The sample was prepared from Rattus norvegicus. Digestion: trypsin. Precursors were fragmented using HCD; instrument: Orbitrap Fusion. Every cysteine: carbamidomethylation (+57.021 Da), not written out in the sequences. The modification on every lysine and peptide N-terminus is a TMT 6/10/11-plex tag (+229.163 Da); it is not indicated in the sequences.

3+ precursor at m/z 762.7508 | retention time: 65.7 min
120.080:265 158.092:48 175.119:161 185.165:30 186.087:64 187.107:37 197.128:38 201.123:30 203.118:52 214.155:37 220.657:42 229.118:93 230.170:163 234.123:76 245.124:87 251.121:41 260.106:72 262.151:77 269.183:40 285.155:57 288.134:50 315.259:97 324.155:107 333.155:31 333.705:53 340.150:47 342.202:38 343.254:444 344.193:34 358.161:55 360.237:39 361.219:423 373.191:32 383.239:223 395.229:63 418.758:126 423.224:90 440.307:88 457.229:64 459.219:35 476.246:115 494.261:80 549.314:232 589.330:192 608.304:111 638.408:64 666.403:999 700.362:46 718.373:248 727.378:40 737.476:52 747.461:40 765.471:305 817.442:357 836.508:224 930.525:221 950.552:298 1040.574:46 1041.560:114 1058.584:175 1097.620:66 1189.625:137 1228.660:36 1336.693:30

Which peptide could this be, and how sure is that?
LPPEVANFMQLVELDVSR 0.99

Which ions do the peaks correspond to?
175.119 y1, 262.151 y2, 361.219 y3, 476.246 y4, 589.330 y5, 718.373 y6, 817.442 y7, 930.525 y8, 1058.584 y9, 1189.625 y10, 1336.693 y11, 343.254 b1, 440.307 b2, 666.403 b4, 765.471 b5, 836.508 b6, 950.552 b7, 1097.620 b8, 1228.660 b9, 158.092 y1-NH3, 245.124 y2-NH3, 344.193 y3-NH3, 459.219 y4-NH3, 700.362 y6-H2O, 1040.574 y9-H2O, 1041.560 y9-NH3, 747.461 b5-H2O, 315.259 a1, 638.408 a4, 737.476 a5, 186.087 internal AN, 187.107 internal VS, 201.123 internal EV-CO, 229.118 internal EV, 260.106 internal MQ, 285.155 internal VAN, 324.155 internal PPE, 333.155 internal ANF, 340.150 internal ELD-H2O, 342.202 internal LVE, 358.161 internal ELD, 373.191 internal MQL, 423.224 internal PPEV, 457.229 internal VELD, 494.261 internal PPEVA, 608.304 internal PPEVAN, 120.080 Imm-F, 230.170 intact tag